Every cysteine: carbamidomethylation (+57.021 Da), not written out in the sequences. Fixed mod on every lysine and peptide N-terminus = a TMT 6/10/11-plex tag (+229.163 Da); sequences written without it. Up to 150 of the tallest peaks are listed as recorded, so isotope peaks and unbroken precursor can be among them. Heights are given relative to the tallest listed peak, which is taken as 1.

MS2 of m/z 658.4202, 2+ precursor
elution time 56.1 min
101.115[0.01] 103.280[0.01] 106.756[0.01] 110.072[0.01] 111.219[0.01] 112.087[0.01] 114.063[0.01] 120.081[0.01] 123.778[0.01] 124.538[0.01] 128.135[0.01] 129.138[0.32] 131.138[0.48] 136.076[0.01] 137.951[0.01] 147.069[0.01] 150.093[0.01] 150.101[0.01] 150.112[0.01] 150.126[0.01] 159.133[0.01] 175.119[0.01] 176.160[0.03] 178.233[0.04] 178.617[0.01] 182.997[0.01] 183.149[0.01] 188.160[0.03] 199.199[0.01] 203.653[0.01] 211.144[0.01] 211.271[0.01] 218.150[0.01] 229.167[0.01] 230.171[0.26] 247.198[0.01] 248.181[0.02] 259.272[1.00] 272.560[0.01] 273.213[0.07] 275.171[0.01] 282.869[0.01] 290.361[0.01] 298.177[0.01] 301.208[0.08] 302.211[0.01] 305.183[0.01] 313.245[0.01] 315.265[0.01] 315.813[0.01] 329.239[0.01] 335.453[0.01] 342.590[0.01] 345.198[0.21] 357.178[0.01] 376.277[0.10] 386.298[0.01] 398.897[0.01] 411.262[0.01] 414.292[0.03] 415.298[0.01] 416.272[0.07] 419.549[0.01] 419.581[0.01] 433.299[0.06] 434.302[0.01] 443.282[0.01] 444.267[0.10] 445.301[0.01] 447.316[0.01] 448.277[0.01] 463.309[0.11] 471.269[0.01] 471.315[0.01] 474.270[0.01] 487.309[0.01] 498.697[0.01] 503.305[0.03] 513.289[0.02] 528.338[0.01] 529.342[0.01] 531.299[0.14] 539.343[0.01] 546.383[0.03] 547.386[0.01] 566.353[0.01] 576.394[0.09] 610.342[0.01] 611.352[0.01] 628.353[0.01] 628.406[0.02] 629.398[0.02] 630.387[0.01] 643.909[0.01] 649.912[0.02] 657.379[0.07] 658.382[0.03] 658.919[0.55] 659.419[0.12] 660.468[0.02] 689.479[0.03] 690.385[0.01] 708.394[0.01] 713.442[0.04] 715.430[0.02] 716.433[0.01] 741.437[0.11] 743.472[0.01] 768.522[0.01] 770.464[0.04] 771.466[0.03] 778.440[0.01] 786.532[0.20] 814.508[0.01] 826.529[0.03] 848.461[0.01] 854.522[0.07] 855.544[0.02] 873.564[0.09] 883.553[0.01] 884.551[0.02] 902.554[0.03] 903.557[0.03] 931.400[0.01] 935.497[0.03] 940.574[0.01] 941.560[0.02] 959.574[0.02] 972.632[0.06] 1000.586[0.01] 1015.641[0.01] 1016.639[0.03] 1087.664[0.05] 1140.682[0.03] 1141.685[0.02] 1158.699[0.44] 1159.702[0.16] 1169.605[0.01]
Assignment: ALGGEIIGK
Estimated probability: 90%
Modified residues: only the fixed ones | Formula: C54[13C]8H108N12[15N]2O16 | Calculated mass: 1314.8277 Da | Mass error: -1.4 ppm | Intensity explained: 28% | Backbone bonds with an ion: 7 of 8 | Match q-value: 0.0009 | Neutral mass: 1314.826 Da | Residues whose order the peaks leave open: E5-I6
Ion assignments: y_1 (376.28) | y_2 (433.30) | y_3 (546.38) | y_7 (902.55) | y_8 (1015.64) | b_1 (301.21) | b_2 (414.29) | b_3 (471.32) | b_4 (528.34) | b_6 (770.46) | b_7 (883.55) | b_8 (940.57) | y_2-NH3 (416.27) | y_7-H2O (884.55) | a_1 (273.21) | a_2 (386.30) | prec-NH3 2+ (649.91) | intact tag (230.17) | tag reporter (128.14) | tag reporter (129.14) | tag reporter (131.14) | b_1 M+1 (302.21) | b_2 M+1 (415.30) | y_2 M+1 (434.30) | b_4 M+1 (529.34) | y_3 M+1 (547.39) | b_6 M+1 (771.47) | y_7 M+1 (903.56)

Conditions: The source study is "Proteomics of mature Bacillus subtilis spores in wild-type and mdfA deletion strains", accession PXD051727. In terms of species, the sample is from Bacillus subtilis PY79. Experimental condition: strain: PY79; material: mature spores; extract: high pH reversed-phase peptide fraction; fraction: 5. The proteins were cleaved with trypsin. Acquisition was done on Orbitrap Fusion.